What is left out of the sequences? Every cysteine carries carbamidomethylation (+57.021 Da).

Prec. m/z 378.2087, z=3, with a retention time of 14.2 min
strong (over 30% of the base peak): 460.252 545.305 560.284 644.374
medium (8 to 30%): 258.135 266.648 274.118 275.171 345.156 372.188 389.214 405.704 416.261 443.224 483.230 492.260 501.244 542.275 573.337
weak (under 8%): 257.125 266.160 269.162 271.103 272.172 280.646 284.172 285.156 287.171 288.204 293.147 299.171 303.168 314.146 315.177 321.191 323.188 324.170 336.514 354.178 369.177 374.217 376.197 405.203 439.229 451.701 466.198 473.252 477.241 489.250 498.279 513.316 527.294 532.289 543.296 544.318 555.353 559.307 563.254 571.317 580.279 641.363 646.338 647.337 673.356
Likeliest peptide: SKSWAIANAGK, firm, 99%
PTMs: none
Precursor mass error: +0.5 ppm
Explained intensity: 53%
Bond coverage: 6 of 10
Species: Myxococcus xanthus
Stretches of unproven order: S1-S3, A9-K11
Identified fragments:
- 257.125: int. ANA
- 274.118: int. SW
- 275.171: y3
- 280.646: b5++
- 285.156: b3-H2O
- 287.171: y6++
- 299.171: int. IAN
- 303.168: b3
- 314.146: int. ANAG
- 345.156: int. SWA
- 372.188: y4-NH3
- 389.214: y4
- 443.224: y5-NH3
- 460.252: y5
- 473.252: int. KSWA
- 489.250: b4
- 532.289: a5
- 542.275: b5-H2O
- 560.284: b5
- 573.337: y6
- 644.374: y7

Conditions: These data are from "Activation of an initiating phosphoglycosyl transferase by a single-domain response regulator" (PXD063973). The material is from Myxococcus xanthus DK 1622. Experimental condition: strain: DK1622 background; material: cells. Digestion protease: trypsin. Acquired on Orbitrap Exploris 480 with HCD.